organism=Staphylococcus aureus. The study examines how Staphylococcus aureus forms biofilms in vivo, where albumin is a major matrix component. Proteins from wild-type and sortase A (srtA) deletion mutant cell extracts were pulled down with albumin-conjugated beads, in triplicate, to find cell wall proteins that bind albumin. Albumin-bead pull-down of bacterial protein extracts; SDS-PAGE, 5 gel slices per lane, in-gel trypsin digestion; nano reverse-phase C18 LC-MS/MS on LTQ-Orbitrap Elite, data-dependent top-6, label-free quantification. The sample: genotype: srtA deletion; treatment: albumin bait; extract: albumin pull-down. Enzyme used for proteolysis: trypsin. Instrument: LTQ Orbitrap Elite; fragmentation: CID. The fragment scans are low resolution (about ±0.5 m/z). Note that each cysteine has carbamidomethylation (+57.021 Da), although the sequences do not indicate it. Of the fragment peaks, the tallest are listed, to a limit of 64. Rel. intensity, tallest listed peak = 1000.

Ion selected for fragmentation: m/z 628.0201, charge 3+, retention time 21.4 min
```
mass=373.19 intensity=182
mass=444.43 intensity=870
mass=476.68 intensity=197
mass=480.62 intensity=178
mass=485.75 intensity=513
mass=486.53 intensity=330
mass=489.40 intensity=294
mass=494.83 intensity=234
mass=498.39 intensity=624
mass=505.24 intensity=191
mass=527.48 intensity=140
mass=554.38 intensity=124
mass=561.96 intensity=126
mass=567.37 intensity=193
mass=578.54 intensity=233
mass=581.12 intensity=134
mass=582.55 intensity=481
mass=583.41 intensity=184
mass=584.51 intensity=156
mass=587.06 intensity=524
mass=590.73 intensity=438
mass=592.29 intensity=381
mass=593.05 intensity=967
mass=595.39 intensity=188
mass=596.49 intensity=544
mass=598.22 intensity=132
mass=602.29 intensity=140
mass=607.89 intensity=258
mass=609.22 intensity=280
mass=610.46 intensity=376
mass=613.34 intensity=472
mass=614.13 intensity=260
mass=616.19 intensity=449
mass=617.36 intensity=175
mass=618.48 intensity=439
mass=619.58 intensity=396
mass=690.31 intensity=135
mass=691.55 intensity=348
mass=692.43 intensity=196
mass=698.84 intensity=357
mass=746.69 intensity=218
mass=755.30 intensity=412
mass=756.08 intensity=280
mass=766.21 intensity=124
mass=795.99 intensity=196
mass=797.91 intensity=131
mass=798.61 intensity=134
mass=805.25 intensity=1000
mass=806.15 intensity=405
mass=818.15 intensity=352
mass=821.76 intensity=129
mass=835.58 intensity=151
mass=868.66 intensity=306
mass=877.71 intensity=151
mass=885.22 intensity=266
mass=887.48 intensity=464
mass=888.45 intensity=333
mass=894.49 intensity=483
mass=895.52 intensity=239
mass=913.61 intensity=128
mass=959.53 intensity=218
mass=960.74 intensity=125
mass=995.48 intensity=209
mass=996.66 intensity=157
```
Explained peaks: 691.55: y6 | 887.48: y8 | 444.43: y8^2+ | 494.83: y9^2+ | 698.84: y12^2+ | 755.30: y13^2+ | 805.25: y14^2+ | 885.22: y15^2+ | 590.73: y15^3+ | 894.49: b7 | 995.48: b8 | 498.39: b8^2+ | 596.49: b10^2+ | 818.15: b14^2+ | 868.66: b15^2+ | 373.19: b3 or y10^3+ | 692.43: y6 13C | 888.45: y8 13C | 895.52: b7 13C | 996.66: b8 13C
Peptide call: LCVLHE[+14.0157]KTPVSEKVTK - 75%; or LCVLHEK[+14.0157]TPVSEKVTK - 10%
Source protein: Albumin (ALB, P02769)